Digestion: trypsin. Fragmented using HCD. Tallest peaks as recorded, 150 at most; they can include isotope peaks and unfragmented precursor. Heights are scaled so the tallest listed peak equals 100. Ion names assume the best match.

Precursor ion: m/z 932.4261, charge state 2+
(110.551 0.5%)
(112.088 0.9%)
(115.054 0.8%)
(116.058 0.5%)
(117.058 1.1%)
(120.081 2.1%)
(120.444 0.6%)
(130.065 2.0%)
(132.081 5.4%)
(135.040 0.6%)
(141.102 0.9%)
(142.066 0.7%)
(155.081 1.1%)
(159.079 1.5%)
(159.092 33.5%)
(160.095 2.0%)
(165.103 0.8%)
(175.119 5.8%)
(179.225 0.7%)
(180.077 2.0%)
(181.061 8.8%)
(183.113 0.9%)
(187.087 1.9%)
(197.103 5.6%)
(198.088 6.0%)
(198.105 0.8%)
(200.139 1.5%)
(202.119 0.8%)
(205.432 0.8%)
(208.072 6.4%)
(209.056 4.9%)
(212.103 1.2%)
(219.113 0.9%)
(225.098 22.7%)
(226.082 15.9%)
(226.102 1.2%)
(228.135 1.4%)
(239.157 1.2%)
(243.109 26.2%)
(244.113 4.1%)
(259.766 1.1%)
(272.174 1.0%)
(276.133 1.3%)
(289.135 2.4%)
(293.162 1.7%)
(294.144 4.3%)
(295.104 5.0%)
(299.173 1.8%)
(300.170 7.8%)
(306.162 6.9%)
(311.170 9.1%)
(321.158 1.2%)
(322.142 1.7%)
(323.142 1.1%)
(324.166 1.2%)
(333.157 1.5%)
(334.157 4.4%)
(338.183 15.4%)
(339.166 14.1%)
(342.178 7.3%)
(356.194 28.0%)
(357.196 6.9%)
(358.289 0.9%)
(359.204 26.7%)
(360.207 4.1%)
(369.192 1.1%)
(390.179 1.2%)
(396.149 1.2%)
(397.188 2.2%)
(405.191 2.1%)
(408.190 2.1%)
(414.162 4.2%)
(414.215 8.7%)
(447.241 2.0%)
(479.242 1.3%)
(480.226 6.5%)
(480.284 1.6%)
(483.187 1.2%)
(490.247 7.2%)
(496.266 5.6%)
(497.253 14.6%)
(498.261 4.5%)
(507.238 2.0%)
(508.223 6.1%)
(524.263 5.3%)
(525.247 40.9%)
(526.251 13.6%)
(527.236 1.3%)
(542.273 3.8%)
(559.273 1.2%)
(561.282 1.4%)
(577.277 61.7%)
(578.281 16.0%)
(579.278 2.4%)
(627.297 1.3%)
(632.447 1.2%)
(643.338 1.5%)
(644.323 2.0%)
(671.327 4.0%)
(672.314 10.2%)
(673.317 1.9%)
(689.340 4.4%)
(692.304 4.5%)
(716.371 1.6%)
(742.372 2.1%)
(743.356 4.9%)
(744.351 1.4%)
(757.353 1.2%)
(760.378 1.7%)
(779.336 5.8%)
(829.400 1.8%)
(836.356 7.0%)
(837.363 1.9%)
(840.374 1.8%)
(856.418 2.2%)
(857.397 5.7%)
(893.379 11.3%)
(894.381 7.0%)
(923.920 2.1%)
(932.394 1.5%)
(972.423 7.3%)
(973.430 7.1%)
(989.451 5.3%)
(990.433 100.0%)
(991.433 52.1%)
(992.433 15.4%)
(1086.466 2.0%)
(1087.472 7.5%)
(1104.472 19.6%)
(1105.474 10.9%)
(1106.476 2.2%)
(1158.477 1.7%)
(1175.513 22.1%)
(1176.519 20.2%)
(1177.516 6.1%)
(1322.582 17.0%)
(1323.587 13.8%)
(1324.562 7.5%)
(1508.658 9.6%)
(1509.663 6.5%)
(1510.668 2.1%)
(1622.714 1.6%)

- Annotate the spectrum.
  990.433: y10
577.277: y5
991.433: y10 13C
525.247: b4-NH3
159.092: immonium W
356.194: b3
359.204: y3
243.109: b2
225.098: b2-H2O
1175.513: y12
1176.519: y12 13C
1104.472: y11
1322.582: y13
578.281: y5 13C
226.082: b2-NH3
992.433: y10 13C2
338.183: b3-H2O
339.166: b3-NH3
1323.587: y13 13C
526.251: b4-NH3 13C
893.379: y9
1105.474: y11 13C
672.314: b5-NH3
1508.658: y14
414.215: int. NLW
300.170: int. LW
972.423: y10-H2O
342.178: y3-NH3
490.247: y4
973.430: y10-H2O 13C
894.381: y9 13C
836.356: y8
306.162: int. WF-CO
357.196: b3 13C
1509.663: y14 13C
1177.516: y12 13C2
175.119: y1
779.336: y7
857.397: b7-NH3
524.263: b4-H2O
743.356: b6-NH3
692.304: y6
334.157: int. WF
689.340: b5
414.162: int. PGGSN(deam)
360.207: y3 13C
244.113: b2 13C
671.327: b5-H2O
542.273: b4
579.278: y5 13C2
856.418: b7-H2O
1106.476: y11 13C2
120.081: immonium F
1510.668: y14 13C2
742.372: b6-H2O
405.191: int. WFA
923.920: precursor-NH3++
1086.466: y11-H2O
447.241: int. LWF
160.095: immonium W 13C
673.317: b5-NH3 13C
837.363: y8 13C
760.378: b6
1158.477: y12-NH3
333.157: int. FAN
200.139: int. NL-CO
228.135: int. NL
561.282: int. NLWF
212.103: int. NP
226.102: b2-H2O 13C
155.081: int. PG
272.174: int. LW-CO
219.113: int. FA
112.088: immonium R-NH3

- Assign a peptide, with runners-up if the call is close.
  QNLWFANPGGSN(deam)SMPSR
ID confidence: 99%
Alternatives: none

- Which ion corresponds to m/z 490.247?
  The ion y4 accounts for m/z 490.247: the last 4 residues (MPSR), charge 1+.

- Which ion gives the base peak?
  m/z 990.433 is assigned as y10, that is, the last 10 residues (PGGSNSMPSR), charge 1+.

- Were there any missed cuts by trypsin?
  No missed cleavages.

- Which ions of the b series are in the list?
  b2, b3, b4, b5 and b6.